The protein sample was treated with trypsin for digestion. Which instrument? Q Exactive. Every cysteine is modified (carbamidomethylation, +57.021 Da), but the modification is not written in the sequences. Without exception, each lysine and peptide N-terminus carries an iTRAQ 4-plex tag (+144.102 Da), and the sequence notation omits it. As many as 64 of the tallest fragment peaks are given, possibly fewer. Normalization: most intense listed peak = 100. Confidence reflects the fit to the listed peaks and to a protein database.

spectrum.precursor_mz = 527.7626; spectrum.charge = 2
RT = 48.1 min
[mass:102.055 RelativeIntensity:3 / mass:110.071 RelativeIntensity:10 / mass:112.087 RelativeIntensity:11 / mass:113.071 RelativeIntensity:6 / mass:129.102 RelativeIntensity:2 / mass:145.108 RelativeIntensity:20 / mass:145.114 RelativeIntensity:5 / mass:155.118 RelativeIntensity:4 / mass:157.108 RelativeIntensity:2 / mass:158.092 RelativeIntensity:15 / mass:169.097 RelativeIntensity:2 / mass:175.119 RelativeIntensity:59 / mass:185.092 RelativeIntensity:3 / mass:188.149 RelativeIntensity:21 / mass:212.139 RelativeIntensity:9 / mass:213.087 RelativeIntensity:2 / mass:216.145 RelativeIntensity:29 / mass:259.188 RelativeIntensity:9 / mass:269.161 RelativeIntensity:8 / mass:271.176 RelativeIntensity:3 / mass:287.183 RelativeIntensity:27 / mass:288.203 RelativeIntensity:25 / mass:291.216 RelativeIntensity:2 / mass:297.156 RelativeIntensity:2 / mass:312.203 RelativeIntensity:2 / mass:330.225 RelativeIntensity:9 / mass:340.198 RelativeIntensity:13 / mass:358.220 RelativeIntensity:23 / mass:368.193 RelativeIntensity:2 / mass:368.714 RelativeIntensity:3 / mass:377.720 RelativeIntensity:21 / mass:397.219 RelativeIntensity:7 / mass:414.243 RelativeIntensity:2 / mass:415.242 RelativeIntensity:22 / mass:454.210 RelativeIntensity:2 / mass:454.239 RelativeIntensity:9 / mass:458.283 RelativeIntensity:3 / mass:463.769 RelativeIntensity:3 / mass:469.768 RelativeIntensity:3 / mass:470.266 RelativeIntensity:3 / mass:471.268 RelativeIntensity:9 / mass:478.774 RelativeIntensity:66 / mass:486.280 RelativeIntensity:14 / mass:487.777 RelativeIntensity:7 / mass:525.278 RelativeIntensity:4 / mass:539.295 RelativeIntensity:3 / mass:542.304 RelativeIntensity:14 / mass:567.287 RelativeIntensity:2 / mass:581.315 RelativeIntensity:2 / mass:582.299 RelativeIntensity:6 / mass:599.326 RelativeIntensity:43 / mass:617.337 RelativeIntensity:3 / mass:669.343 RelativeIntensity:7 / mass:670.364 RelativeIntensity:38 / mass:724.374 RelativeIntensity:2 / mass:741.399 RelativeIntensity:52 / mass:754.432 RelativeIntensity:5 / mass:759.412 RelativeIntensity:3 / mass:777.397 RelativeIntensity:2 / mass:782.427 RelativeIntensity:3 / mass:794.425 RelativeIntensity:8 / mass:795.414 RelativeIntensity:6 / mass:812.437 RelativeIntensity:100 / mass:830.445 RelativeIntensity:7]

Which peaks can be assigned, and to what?
  175.119 y1 +R
  288.203 y2 +L
  216.145 b1 +A
  287.183 b2 +A
  358.220 b3 +A
  415.242 b4 +G
  486.280 b5 +A
  157.108 y1-H2O
  158.092 y1-NH3
  271.176 y2-NH3
  414.243 y4-H3PO4
  471.268 y5-H3PO4
  542.304 y6-H3PO4
  599.326 y7-H3PO4
  670.364 y8-H3PO4
  741.399 y9-H3PO4
  669.343 b8-H3PO4
  782.427 b9-H3PO4
  188.149 a1
  259.188 a2
  330.225 a3
  458.283 a5
  478.774 prec-H3PO4 2+
  112.087 imm R-NH3
  145.108 cleaved tag

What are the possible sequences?
AAAGAGGS[Phospho]LR (99%)

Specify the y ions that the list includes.
y1 and y2.

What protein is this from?
Leucine zipper putative tumor suppressor 2 (Lzts2, Q91YU6), residues 565 to 574.

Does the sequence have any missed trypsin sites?
It has none.